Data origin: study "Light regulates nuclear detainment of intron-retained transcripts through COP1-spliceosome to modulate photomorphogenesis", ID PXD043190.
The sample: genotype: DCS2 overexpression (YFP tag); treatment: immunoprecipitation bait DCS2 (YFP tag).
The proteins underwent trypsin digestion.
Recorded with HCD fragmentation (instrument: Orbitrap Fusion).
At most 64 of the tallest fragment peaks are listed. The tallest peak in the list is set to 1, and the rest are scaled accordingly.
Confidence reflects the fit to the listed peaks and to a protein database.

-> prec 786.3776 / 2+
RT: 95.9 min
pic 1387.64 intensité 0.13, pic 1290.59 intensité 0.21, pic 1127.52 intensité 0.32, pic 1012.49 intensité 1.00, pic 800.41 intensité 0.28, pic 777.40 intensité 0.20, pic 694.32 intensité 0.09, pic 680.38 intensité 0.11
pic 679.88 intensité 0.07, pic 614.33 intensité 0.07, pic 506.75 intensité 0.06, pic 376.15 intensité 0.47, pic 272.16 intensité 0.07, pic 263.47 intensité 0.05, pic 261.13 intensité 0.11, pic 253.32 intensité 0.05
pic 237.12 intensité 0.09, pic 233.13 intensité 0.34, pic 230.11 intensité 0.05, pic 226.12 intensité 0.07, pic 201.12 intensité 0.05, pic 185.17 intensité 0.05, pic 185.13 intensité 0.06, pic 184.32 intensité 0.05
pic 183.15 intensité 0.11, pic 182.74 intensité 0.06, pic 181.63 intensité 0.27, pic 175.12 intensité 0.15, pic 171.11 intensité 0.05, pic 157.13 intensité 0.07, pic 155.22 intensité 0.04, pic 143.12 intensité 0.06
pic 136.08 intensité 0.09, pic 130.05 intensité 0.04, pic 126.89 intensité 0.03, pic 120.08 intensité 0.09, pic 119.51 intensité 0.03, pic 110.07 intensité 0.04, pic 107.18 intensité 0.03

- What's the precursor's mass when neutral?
  Applying (m/z − 1.00728) × 2 yields 1570.741 Da.

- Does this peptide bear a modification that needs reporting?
  No modifications to list.

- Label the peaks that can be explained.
  immonium Y 136.08
a2 157.13
y1 175.12
b2 185.13
internal-PY-CO 233.13
internal-PY 261.13
internal-PYD 376.15
y7++ 506.75
y4 614.33
y10++ 694.32
y5 800.41
y7 1012.49
y8 1127.52
y9 1290.59
y10 1387.64

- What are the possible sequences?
  LAPYDPDWYYIR
Assignment confidence: very strong

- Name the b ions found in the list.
  b2.

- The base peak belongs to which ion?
  The peak at m/z 1012.49 comes from y7, that is, the last 7 residues (PDWYYIR), charge 1+.

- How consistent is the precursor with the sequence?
  m/z (calc) = 786.3801; error = -3.2 ppm.

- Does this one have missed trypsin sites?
  No missed cleavages.